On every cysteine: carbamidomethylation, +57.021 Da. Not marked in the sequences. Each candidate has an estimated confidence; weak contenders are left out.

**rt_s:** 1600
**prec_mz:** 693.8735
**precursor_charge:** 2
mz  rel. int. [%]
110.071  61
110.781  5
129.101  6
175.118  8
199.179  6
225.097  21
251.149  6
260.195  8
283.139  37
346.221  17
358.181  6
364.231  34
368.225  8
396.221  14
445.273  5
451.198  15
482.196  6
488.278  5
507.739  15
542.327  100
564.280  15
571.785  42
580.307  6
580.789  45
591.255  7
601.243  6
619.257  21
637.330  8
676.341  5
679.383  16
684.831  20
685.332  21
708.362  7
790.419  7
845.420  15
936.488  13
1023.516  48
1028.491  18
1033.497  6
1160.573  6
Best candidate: LLHSEQHPGQLK (prob. 99%)
Theoretical neutral mass: 1385.7415 Da | Matched intensity: 77% | Bond coverage: 9 of 11 | From protein: Pyrroline-5-carboxylate reductase 1, mitochondrial (PYCR1, P32322) | Species: Homo sapiens | Precursor neutral mass: 1385.732 Da
Ion assignments:
ion	m/z
y2+	260.195
y4+	445.273
y5+	542.327
y6+	679.383
y8+	936.488
y9+	1023.516
y10+	1160.573
y10++	580.789
y11++	637.330
b3+	364.231
b5+	580.307
b6+	708.362
b7+	845.420
b10++	564.280
y1-H2O+	129.101
y7-NH3+	790.419
y10-H2O++	571.785
b3-H2O+	346.221
a2+	199.179
internal-HS	225.097
internal-LH	251.149
internal-PGQ	283.139
internal-PGQL	396.221
internal-HSEQ	482.196
imm. H	110.071

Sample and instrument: organism=Homo sapiens. Precursors were fragmented using HCD.